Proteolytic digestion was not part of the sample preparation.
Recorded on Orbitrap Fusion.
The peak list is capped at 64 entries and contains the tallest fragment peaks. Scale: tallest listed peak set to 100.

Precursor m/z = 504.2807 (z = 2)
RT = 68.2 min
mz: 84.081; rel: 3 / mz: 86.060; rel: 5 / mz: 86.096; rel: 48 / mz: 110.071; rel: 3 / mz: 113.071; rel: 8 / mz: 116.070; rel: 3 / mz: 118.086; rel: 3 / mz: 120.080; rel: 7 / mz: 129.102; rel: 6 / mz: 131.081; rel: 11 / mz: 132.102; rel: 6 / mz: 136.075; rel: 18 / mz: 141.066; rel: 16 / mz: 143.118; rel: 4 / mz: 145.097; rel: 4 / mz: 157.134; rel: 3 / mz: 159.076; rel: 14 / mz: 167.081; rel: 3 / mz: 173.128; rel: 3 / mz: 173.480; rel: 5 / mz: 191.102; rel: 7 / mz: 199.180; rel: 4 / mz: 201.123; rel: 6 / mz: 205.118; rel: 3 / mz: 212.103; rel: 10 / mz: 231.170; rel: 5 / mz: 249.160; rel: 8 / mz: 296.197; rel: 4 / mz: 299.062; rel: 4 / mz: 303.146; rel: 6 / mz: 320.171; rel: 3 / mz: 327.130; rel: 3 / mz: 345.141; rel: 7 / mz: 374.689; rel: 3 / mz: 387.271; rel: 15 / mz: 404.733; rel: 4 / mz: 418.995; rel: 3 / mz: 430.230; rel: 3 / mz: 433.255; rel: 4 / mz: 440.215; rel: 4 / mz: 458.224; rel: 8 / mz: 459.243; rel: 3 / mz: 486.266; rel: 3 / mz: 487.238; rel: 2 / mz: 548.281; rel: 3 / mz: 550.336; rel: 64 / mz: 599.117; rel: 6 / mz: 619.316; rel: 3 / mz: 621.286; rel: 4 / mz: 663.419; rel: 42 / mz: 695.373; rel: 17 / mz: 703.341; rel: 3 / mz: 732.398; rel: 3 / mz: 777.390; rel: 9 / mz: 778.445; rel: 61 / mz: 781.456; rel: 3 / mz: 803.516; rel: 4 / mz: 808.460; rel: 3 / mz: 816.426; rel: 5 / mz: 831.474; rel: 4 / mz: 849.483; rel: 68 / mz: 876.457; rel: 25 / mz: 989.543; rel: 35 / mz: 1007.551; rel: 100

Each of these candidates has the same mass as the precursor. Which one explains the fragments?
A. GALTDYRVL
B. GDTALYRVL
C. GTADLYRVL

C

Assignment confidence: 99%
Fragment assignments: 132.102: y1 +L | 231.170: y2 +V | 387.271: y3 +R | 550.336: y4 +Y | 663.419: y5 +L | 778.445: y6 +D | 849.483: y7 +A | 159.076: b2 +GT | 345.141: b4 +AD | 458.224: b5 +L | 621.286: b6 +Y | 777.390: b7 +R | 876.457: b8 +V | 831.474: y7-H2O | 141.066: b2-H2O | 212.103: b3-H2O | 327.130: b4-H2O | 440.215: b5-H2O | 131.081: a2 | 430.230: a5 | 1007.551: p | 320.171: int(YR) | 433.255: int(LYR) | 548.281: int(DLYR) | 86.096: Imm-L/I | 136.075: Imm-Y